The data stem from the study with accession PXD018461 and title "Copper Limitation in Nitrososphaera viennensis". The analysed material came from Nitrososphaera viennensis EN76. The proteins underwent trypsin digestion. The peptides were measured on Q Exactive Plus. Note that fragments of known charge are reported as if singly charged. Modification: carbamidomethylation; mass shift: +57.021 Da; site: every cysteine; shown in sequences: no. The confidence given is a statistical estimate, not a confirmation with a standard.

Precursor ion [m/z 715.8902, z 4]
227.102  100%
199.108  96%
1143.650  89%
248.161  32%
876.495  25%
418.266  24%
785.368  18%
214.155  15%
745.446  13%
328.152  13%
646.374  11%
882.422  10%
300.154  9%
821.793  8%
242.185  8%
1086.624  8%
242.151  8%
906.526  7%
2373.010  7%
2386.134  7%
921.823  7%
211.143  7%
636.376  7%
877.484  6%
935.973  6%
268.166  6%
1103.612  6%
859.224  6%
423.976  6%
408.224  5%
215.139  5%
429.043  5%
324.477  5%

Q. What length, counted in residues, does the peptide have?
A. Peptide length = 27 residues.

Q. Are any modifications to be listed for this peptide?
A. Nope.

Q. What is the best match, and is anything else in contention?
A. PETASGIEYTKVAEIKGPLMVIDGITK (prob. 99%)

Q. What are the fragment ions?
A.
ion	m/z
y2	248.16
y4	418.27
y6	646.37
y7	745.45
y8	876.50
y10	1086.62
y11	1143.65
y12++	636.38
y17++	906.53
y26+++	921.82
b2	227.10
b3	328.15
b8	785.37
a2	199.11
a3	300.15
int PL	211.14
int IT	215.14
int IK	242.19
int GPL	268.17

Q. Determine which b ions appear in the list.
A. b2, b3 and b8.

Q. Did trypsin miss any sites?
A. Cleavage did not occur after K11 and K16; the total is 2.

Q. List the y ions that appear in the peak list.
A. y2, y4, y6, y7, y8, y10, y11, y12, y17 and y26.